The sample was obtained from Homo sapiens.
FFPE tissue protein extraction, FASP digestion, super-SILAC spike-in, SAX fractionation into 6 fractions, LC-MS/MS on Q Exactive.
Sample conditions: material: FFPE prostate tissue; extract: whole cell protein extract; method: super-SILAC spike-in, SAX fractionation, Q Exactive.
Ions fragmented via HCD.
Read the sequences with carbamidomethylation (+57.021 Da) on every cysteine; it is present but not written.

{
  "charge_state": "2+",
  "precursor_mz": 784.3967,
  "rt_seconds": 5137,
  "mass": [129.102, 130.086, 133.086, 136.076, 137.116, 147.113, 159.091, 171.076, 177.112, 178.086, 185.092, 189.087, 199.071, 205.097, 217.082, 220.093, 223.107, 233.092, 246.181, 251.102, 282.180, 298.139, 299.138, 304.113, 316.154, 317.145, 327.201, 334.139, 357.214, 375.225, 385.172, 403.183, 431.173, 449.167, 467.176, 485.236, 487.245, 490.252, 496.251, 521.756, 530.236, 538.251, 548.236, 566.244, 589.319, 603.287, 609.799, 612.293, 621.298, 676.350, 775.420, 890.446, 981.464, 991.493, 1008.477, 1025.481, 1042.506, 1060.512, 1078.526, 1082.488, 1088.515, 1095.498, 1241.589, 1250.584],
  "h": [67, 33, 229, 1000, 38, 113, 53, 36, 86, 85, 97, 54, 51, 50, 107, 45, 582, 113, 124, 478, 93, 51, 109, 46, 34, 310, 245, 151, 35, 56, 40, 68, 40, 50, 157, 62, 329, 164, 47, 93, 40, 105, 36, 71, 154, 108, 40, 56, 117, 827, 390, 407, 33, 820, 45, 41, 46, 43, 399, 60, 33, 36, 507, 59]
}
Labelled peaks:
* 136.076 = imm(Y)
* 676.350 = y6+
* 991.493 = y9+
* 223.107 = int. YS-CO
* 1241.589 = y11+
* 251.102 = int. YS
* 890.446 = y8+
* 1078.526 = y10+
* 775.420 = y7+
* 487.245 = y9-H2O++
* 490.252 = y4+
* 467.176 = int. YSTD
* 589.319 = y5+
* 246.181 = y2+
* 621.298 = y11++
* 233.092 = int. YS-H2O
* 147.113 = y1+
* 217.082 = int. TD
* 403.183 = int. STDV
* 129.102 = y1-H2O+
* 612.293 = y11-H2O++
* 375.225 = y3+
* 189.087 = int. ST
* 199.071 = int. TD-H2O
* 496.251 = y9++
* 304.113 = int. STD
* 1060.512 = y10-H2O+
* 171.076 = int. ST-H2O
* 357.214 = y3-H2O+
* 130.086 = y1-NH3+
Leading candidate: GIRYSTDVSVDEVK
P(correct): 90%
Modifications: none | Elemental formula: C67H110N18O25 | Calculated monoisotopic mass: 1566.7890 Da | Error: -6.4 ppm | Share of listed intensity explained: 73% | Neutral mass: 1566.779 Da